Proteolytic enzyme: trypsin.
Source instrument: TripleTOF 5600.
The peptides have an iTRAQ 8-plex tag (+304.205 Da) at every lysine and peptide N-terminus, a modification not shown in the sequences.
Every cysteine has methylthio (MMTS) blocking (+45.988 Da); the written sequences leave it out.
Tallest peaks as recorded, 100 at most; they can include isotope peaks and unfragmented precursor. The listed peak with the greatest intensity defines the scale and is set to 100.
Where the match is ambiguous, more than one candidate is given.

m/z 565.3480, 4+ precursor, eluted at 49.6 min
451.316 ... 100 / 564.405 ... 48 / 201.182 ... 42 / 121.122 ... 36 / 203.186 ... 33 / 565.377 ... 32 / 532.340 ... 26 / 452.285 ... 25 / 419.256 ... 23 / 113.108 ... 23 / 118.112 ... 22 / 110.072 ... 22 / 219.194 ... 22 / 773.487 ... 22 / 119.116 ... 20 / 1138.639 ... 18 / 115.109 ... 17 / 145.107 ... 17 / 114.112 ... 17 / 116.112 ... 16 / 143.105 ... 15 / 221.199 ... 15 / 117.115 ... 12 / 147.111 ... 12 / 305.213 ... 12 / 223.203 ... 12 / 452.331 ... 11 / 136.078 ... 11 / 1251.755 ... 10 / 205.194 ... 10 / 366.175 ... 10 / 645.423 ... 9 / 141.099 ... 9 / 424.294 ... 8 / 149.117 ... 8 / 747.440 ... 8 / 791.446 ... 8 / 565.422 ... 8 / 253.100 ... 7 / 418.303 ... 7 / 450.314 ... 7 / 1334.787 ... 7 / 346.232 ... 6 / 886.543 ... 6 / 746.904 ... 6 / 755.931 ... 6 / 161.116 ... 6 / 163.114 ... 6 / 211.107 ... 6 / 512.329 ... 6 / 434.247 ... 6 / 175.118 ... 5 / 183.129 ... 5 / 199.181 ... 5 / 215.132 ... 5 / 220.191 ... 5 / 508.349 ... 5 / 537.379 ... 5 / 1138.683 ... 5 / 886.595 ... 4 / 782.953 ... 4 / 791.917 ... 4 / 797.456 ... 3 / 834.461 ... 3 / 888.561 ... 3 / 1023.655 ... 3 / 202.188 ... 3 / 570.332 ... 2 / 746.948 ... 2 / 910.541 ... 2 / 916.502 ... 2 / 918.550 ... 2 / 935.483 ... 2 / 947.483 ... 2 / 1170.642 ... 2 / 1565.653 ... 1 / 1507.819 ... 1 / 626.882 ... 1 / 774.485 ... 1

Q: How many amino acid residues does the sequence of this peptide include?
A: Number of residues: 15.

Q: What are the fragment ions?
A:
- y(1), 451.316
- b(1), 419.256
- b(2), 532.340
- b(3), 645.423
- b(4), 773.487
- b(7), 1138.639
- b(8), 1251.755
- b(11) 2+, 755.931
- b(12) 2+, 791.446
- b(9)-H2O, 1334.787
- internal LHD, 366.175
- Imm-H, 110.072
- tag ion, 305.213
- reporter, 113.108
- reporter, 114.112
- reporter, 115.109
- reporter, 116.112
- reporter, 117.115
- reporter, 118.112
- reporter, 119.116
- reporter, 121.122
- b(4) 13C, 774.485

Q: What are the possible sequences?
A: {"NILQLHDLTTGALLK": "99%"}

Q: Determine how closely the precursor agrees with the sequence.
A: By calculation the m/z is 565.3478, which means an error of +0.4 ppm.